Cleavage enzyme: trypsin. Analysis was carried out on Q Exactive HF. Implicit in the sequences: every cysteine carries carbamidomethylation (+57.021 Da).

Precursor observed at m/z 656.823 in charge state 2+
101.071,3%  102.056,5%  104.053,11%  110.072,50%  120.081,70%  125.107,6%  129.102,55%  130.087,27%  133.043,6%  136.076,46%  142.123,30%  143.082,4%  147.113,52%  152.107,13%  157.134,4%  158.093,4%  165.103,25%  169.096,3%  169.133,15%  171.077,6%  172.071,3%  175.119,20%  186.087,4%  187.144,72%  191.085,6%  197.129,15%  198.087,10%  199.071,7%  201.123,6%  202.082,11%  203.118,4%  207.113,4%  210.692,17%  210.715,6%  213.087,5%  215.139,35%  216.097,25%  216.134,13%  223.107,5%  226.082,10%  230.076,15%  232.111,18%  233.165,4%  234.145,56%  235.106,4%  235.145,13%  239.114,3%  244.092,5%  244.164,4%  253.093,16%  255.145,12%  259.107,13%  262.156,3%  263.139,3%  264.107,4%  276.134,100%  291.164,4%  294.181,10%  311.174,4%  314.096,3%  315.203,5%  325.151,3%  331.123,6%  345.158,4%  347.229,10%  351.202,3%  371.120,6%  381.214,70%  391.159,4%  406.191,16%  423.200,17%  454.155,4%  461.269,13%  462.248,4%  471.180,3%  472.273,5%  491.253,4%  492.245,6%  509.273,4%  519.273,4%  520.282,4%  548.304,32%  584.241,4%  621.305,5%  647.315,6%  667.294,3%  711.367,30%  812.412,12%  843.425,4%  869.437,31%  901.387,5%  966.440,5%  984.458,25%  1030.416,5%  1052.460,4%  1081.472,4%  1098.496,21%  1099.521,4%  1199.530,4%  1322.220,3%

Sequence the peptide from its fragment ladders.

Precursor record: m/z 656.823 | charge 2+ | neutral mass 1311.631 Da.

With water plus a proton (19.018) as the starting point, the y ladder from the C-terminus reads:
y1 147.113: +128.095 = K
y2 234.145: +87.032 = S
y3 347.229: +113.084 = L/I
y4 461.269: +114.040 = N
y5 548.304: +87.035 = S
y6 711.367: +163.063 = Y
y7 812.412: +101.045 = T
y8 869.437: +57.025 = G
y9 984.458: +115.021 = D
y10 1098.496: +114.038 = N
Last y ion to whole peptide (MH+): 214.14 = a gap, perhaps L/I + T

These steps get as far as [gap 214.14]NDGTYSNLSK, leaving the gaps open. Leu and Ile weigh the same, so both are written L.

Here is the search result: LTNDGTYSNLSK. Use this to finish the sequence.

The gap of 214.14 is LT, calculated 214.132.
Total: 1311.631 Da calculated, 1311.631 Da from the precursor.

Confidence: high
Ions assigned: {"y1 +K": 147.113, "y2 +S": 234.145, "y3 +L": 347.229, "y4 +N": 461.269, "y5 +S": 548.304, "y6 +Y": 711.367, "y7 +T": 812.412, "y8 +G": 869.437, "y9 +D": 984.458, "y10 +N": 1098.496, "b2 +LT": 215.139, "y1-H2O": 129.102, "y1-NH3": 130.087, "y2-H2O": 216.134, "y9-H2O": 966.440, "y10-NH3": 1081.472, "b2-H2O": 197.129, "b3-H2O": 311.174, "a2": 187.144, "internal TND": 331.123, "imm(Y)": 136.076}